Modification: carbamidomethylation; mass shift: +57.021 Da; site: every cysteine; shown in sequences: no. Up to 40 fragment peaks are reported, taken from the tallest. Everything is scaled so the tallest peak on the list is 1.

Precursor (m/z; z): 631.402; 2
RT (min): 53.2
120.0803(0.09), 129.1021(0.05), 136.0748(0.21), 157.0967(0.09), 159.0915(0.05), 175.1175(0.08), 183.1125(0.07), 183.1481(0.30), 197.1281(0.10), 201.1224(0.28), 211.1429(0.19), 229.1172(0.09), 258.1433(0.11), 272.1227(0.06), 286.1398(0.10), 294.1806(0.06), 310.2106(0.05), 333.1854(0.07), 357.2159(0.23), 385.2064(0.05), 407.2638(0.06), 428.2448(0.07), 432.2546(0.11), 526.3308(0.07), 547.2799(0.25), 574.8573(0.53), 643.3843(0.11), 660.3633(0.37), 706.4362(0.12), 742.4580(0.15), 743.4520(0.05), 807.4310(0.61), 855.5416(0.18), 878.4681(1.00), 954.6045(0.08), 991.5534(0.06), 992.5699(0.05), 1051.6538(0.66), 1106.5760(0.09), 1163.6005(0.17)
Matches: {"LPPVIVIQLNR": "almost certain"}
PTMs: none | Molecular formula: C59H104N16O14 | Matched intensity: 35% | Backbone bonds with an ion: 7 of 10 | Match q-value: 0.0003 | Protein match: Ubiquitin carboxyl-terminal hydrolase usp-48 (usp-48, G5ECC7) | Position in protein: 299-309 | Protein's organism: Caenorhabditis elegans | Observed mass: 1260.789 Da
Fragment matches:
* 1051.65 = y9
* 574.86 = y10 2+
* 183.15 = a2
* 211.14 = b2
* 855.54 = y7
* 742.46 = y6
* 643.38 = y5
* 954.60 = y8
* 175.12 = y1
* 526.33 = y9 2+
* 294.18 = internal PPV
* 407.26 = b4
* 310.21 = internal PVI

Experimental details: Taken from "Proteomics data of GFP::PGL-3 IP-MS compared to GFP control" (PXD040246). The sample originates from Caenorhabditis elegans. Peptides were produced with trypsin as the protease. Data were collected with HCD fragmentation on Orbitrap Exploris 480.